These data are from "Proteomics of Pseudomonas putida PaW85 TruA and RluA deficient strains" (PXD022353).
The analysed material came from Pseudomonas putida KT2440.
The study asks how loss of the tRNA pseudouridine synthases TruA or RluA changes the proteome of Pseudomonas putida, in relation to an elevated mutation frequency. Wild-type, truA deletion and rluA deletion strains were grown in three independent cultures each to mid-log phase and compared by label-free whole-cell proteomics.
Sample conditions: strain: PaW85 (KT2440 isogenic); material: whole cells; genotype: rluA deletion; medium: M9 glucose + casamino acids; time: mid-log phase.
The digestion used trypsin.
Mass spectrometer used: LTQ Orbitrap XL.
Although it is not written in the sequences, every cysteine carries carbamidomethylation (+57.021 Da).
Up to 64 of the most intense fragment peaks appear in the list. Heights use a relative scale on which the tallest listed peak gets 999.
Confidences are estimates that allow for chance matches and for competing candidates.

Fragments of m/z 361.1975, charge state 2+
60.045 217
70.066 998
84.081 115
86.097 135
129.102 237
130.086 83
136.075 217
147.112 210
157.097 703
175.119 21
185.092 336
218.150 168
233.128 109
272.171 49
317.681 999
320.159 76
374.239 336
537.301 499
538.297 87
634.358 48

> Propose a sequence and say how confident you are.
SPYGVAK
Confidence in the match: near certain, 99%

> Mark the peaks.
y1: 147.112
y2: 218.150
y4: 374.239
y5: 537.301
y6: 634.358
y6²⁺: 317.681
b2: 185.092
y1-H2O: 129.102
y1-NH3: 130.086
a1: 60.045
a2: 157.097
a3: 320.159
imm. P: 70.066
imm. K-NH3: 84.081
imm. Y: 136.075